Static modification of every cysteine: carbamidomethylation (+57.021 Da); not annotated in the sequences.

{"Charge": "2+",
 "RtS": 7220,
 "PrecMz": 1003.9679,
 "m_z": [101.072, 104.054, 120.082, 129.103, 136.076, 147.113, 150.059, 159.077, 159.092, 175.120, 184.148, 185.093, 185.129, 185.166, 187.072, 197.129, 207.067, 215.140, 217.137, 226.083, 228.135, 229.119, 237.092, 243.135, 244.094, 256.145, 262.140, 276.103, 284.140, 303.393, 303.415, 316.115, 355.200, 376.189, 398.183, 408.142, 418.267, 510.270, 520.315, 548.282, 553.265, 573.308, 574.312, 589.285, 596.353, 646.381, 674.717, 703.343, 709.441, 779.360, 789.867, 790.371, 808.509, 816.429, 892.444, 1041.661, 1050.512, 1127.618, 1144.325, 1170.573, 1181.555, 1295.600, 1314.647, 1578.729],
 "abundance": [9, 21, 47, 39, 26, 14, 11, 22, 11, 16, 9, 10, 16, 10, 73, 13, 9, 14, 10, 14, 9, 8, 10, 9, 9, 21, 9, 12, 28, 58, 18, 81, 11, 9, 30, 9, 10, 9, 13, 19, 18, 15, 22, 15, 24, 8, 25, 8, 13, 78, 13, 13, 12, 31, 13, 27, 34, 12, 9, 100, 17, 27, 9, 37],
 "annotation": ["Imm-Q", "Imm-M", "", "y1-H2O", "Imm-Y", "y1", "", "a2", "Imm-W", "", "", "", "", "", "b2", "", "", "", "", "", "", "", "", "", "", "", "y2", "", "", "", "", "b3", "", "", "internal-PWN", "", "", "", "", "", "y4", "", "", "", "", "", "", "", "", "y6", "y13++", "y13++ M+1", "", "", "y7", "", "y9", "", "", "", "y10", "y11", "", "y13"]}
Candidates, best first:
* GEEIPWNMGTLPEYQDK, probability 0.99
PTMs: none
Chemical formula: C89H131N21O30S
Theoretical neutral mass: 2005.9091 Da
Mass error: +6.0 ppm
Matched intensity: 43%
Source protein: LD24657p (DmP29, Q9W0X3)
Stretches of unproven order: G1-E2, P5-W6, G9-T10, P12-E13, Y14-Q15

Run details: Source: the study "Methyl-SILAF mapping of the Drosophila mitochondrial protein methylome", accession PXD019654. The origin of the sample is Drosophila melanogaster. Digestion of the proteins employed trypsin. Ions fragmented via HCD.